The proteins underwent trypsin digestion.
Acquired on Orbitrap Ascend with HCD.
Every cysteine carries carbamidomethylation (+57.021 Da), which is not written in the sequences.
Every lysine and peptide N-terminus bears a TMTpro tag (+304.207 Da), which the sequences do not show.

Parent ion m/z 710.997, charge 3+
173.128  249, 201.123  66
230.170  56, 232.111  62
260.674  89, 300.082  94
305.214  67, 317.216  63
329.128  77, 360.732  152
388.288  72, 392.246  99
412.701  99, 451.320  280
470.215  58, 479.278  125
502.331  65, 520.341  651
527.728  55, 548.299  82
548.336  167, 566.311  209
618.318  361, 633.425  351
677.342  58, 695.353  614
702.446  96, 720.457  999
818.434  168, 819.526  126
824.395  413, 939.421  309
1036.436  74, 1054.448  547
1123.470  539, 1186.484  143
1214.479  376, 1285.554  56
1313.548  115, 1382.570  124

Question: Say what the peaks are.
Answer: 173.128 int(SL-28); 201.123 int(SL); 260.674 y2-98^2; 305.214 intact tag; 317.216 y3-98^2; 360.732 y4-98^2; 392.246 b1; 451.320 y1; 479.278 b2; 520.341 y2-98; 548.299 b3-18; 566.311 b3; 618.318 y2; 633.425 y3-98; 677.342 b4-18; 695.353 b4; 720.457 y4-98; 818.434 y4; 819.526 y5-98; 824.395 b5; 939.421 b6; 1036.436 b7-18; 1054.448 b7; 1186.484 a8; 1214.479 b8; 1285.554 a9; 1313.548 b9; 1382.570 b10-18

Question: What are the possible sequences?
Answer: SSSEEDDCVSLS[Phospho]K
Match probability: 0.99
Other candidates: n/a